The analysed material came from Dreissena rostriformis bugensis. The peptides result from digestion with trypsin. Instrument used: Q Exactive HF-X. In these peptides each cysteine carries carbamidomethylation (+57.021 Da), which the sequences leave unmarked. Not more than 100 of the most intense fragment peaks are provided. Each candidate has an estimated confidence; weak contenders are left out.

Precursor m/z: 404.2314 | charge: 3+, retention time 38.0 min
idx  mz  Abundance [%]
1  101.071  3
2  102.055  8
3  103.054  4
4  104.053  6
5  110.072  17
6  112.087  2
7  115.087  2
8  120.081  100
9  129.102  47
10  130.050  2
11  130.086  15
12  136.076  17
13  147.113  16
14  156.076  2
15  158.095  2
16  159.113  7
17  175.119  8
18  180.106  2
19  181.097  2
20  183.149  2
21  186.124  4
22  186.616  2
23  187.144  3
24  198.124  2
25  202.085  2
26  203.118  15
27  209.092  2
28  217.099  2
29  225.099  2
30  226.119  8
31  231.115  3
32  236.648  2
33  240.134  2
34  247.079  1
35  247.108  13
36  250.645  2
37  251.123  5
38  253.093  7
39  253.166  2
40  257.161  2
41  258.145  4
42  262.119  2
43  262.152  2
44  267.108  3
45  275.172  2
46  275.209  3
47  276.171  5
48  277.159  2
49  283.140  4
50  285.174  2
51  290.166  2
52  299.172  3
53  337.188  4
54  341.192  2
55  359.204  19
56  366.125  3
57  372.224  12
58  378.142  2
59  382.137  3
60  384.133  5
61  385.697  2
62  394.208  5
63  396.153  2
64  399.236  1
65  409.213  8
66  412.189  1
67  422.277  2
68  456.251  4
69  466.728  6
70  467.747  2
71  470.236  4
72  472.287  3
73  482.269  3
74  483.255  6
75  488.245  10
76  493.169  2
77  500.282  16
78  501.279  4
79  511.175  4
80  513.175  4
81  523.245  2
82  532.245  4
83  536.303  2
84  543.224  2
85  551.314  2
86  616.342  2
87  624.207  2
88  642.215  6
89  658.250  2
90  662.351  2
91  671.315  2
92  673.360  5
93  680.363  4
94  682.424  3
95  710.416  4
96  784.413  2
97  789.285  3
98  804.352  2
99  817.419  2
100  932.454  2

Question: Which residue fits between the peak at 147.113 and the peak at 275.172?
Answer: The spacing of 128.059 matches glutamine (Q), whose residue mass is 128.059.

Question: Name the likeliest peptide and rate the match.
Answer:
#1 IRETPLEPQK | very strong

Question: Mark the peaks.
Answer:
* 101.071 = imm Q
* 102.055 = imm E
* 112.087 = imm R-NH3
* 129.102 = y1-H2O
* 130.086 = y1-NH3
* 147.113 = y1
* 186.616 = y3(2+)
* 250.645 = b4(2+)
* 253.166 = b2-NH3
* 257.161 = y2-H2O
* 258.145 = y2-NH3
* 275.172 = y2
* 290.166 = b5-H2O(2+)
* 299.172 = b5(2+)
* 372.224 = y3
* 399.236 = b3
* 472.287 = a4
* 482.269 = b4-H2O
* 483.255 = b4-NH3
* 500.282 = b4
* 682.424 = a6
* 710.416 = b6